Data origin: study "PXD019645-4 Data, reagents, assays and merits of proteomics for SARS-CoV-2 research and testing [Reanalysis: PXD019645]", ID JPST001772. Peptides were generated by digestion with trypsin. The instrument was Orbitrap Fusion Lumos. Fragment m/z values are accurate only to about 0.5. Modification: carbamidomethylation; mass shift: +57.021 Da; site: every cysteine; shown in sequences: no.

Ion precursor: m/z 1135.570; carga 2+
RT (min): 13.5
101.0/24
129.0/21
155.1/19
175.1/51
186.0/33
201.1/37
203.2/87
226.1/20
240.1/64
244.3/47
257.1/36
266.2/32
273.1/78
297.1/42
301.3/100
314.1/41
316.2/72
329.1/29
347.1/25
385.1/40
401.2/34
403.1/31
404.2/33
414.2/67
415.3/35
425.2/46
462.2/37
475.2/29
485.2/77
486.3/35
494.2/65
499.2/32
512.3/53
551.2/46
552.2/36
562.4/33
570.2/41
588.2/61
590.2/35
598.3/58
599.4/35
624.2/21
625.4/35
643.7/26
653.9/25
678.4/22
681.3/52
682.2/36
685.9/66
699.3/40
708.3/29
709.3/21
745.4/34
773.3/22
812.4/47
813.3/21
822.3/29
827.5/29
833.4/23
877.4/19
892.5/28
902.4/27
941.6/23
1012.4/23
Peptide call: MALSGQQQGPPVAEMM(+15.99)LALGPK
Assignment confidence: medium
Competing matches: MALSGQQQGPPVAEM(+15.99)MLALGPK (very low)
The fragments leave the site open.
Neutral mass: 2269.125 Da
Fragment matches, taking the likeliest candidate:
129.0 y1-H2O+
175.1 a2+
203.2 b2+
226.1 y2-H2O+
244.3 y2+
301.3 y3+
316.2 b3+
385.1 b4-H2O+
403.1 b4+
414.2 y4+
485.2 y5+
588.2 b6+
598.3 y6+
699.3 b7-NH3+
745.4 y7+
827.5 b8-NH3+